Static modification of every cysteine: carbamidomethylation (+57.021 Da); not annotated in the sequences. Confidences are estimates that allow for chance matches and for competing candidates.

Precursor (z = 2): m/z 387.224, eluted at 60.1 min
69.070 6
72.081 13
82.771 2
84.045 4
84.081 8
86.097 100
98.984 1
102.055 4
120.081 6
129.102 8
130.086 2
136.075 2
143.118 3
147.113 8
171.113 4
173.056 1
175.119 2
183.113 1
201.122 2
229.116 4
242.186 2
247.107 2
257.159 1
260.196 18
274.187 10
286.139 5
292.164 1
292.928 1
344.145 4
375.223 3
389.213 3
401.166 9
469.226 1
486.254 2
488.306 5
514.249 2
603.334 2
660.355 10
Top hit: IGDLDLK (confidence 0.99)
PTMs: none | Calculated mass: 772.4331 Da | Bonds covered: 6 of 6 | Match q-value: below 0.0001 | Source protein: Xaa-Pro dipeptidase (BATR1942_04690, A0ABM5LVU1) | Residues: 271-277 | Species: Bacillus atrophaeus | Neutral mass: 772.433 Da
Annotated peaks: y1 147.113; y2 260.196; y3 375.223; y4 488.306; y5 603.334; y6 660.355; b2 171.113; b3 286.139; b5 514.249; y1-H2O 129.102; y1-NH3 130.086; y2-H2O 242.186; a2 143.118; a5 486.254; int. GD 173.056; int. DL-CO 201.122; int. DL 229.116; int. DLD 344.145; int. GDLD 401.166; imm(K-NH3) 84.081; imm(L/I) 86.097

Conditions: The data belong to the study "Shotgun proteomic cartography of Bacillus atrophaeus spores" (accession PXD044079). Taxon: Bacillus atrophaeus ATCC 9372. The sample: strain: ATCC 9372; material: spores; extract: SDS-PAGE single band, trypsin digest. Digested with trypsin. The instrument in this experiment was Q Exactive HF.